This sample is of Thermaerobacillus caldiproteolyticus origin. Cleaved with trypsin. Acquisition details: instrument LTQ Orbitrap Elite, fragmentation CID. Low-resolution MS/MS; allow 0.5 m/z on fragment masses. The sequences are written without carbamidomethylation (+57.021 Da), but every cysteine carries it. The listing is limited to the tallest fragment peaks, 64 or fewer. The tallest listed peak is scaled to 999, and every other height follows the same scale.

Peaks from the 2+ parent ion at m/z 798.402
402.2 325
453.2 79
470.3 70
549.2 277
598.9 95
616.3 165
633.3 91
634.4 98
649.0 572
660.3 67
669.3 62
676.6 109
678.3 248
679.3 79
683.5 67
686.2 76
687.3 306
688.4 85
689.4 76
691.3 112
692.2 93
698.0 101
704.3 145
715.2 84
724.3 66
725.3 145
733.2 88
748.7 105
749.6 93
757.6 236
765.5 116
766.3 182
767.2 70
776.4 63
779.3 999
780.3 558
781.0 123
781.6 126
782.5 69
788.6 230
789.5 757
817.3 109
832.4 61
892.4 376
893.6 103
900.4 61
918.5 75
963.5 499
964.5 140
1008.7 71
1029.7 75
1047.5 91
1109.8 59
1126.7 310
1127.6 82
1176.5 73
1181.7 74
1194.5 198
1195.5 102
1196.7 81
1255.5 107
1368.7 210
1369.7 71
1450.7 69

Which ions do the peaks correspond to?
402.2 y4, 453.2 b4-NH3, 470.3 b4, 549.2 y5, 616.3 b5-NH3, 633.3 b5, 660.3 y6-H2O, 678.3 y6, 679.3 y6 iso1, 686.2 b6-H2O, 687.3 b6-NH3, 688.4 b6-NH3 iso1, 704.3 b6, 779.3 y7, 780.3 y7 iso1, 789.5 precursor-H2O++, 817.3 b7, 892.4 y8, 893.6 y8 iso1, 900.4 b8-H2O, 918.5 b8, 963.5 y9, 964.5 y9 iso1, 1047.5 b9, 1126.7 y10, 1127.6 y10 iso1, 1176.5 b10-H2O, 1194.5 b10, 1195.5 b10 iso1, 1255.5 y11, 1368.7 y12, 1369.7 y12 iso1, 1450.7 y13-NH3

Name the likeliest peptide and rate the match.
  QVLEYAITEM[Oxidation]PASK - 0.99

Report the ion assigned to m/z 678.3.
m/z 678.3 is assigned as y6, that is, the last 6 residues (EMPASK), charge 1+.

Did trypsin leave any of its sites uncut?
No site was missed.